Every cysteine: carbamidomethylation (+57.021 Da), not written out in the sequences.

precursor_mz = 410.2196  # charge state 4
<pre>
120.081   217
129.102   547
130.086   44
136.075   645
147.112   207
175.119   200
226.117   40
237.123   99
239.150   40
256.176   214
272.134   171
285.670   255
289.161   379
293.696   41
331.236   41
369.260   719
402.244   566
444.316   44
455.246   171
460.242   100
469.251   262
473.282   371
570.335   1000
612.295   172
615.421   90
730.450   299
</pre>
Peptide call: MDRLFNKYPAINR
Probability correct: 90%
Mods: none | Molecular formula: C73H116N22O19S | Error: -0.9 ppm | Share of listed intensity explained: 55% | Bonds covered: 5 of 12 | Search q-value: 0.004 | Organism: Pseudomonas putida | Measured neutral mass: 1636.849 Da
What each peak is: y5+ = 570.335 | immonium Y = 136.075 | y3+ = 402.244 | y2+ = 289.161 | y4+ = 473.282 | y5++ = 285.670 | immonium F = 120.081 | y1+ = 175.119 | y2-NH3+ = 272.134

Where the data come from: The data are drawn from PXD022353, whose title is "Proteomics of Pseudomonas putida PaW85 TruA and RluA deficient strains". The sample originates from Pseudomonas putida KT2440. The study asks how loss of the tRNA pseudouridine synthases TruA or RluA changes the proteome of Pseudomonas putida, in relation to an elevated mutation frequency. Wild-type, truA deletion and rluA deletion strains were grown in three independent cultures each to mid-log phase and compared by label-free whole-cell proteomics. The sample: strain: PaW85 (KT2440 isogenic); material: whole cells; genotype: rluA deletion; medium: M9 glucose + casamino acids; time: mid-log phase. Digestion: trypsin. Spectra were acquired on LTQ Orbitrap XL.